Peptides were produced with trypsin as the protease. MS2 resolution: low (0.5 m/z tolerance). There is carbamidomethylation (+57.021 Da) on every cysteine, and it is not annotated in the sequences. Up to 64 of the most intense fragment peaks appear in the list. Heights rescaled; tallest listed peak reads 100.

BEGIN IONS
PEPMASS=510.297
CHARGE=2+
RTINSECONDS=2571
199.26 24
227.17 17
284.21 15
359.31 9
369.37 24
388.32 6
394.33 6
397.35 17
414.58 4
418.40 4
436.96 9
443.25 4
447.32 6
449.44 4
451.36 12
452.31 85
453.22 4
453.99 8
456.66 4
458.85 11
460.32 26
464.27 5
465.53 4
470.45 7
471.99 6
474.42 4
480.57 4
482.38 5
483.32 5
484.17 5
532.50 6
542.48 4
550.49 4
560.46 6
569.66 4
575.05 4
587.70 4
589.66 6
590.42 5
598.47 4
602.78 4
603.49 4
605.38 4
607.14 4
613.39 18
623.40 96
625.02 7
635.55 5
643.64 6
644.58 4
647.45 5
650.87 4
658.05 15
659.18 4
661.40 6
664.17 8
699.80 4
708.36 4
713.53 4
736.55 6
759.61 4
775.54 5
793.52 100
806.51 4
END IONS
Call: LIGIYTSPR
Estimated confidence: 99%
Other contenders: none
Modified residues: none
Intensity explained: 48%
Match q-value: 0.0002
Neutral mass: 1018.579 Da
Order not shown by the fragments: S7-R9
Ions assigned:
y7	793.52
y5	623.40
y4	460.32
a2	199.26
b4	397.35
b2	227.17
b3	284.21
y3	359.31
y8^2+	453.99
y6	736.55
b6	661.40
b5	560.46
y7-H2O	775.54
b5-H2O	542.48
y5-H2O	605.38
y4-NH3	443.25